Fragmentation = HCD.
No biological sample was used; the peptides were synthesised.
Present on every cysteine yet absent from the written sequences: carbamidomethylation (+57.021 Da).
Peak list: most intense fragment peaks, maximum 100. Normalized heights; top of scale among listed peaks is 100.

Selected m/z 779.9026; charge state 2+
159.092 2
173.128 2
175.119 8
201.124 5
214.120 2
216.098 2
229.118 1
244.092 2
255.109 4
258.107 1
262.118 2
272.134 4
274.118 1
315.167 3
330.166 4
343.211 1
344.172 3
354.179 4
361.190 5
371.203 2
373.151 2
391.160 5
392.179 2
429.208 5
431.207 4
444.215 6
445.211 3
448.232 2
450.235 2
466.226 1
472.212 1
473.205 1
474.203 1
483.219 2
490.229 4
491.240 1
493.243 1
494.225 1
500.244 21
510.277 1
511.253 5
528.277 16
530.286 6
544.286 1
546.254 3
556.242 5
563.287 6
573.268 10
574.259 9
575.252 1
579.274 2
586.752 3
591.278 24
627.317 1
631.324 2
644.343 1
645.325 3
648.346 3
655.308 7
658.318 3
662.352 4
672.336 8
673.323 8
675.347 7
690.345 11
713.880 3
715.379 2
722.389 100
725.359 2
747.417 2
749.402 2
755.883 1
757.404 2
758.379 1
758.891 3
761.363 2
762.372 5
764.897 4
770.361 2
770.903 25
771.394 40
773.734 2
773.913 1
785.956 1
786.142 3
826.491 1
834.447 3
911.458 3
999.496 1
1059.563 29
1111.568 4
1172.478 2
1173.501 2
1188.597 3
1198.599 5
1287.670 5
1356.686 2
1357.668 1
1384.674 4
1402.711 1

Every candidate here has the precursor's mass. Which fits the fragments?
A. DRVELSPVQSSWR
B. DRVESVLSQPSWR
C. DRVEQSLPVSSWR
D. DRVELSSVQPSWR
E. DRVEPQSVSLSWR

DRVEPQSVSLSWR, option E.

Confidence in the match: 0.99
Fragment matches: 175.119 -> y1 | 448.232 -> y3 | 648.346 -> y5 | 747.417 -> y6 | 834.447 -> y7 | 1059.563 -> y9 | 530.286 -> y9^2 | 1188.597 -> y10 | 1287.670 -> y11 | 644.343 -> y11^2 | 722.389 -> y12^2 | 272.134 -> b2 | 371.203 -> b3 | 500.244 -> b4 | 725.359 -> b6 | 911.458 -> b8 | 1111.568 -> b10 | 1198.599 -> b11 | 1384.674 -> b12 | 344.172 -> y2-17 | 431.207 -> y3-17 | 544.286 -> y4-17 | 631.324 -> y5-17 | 713.880 -> y12-17^2 | 255.109 -> b2-17 | 354.179 -> b3-17 | 483.219 -> b4-17 | 491.240 -> b9-17^2 | 343.211 -> a3 | 1356.686 -> a12 | 770.903 -> parent-18^2 | 771.394 -> parent-17^2 | 173.128 -> internal-SL-28 | 201.124 -> internal-SL | 216.098 -> internal-QS | 229.118 -> internal-VE | 274.118 -> internal-SW | 315.167 -> internal-QSV | 159.092 -> immonium W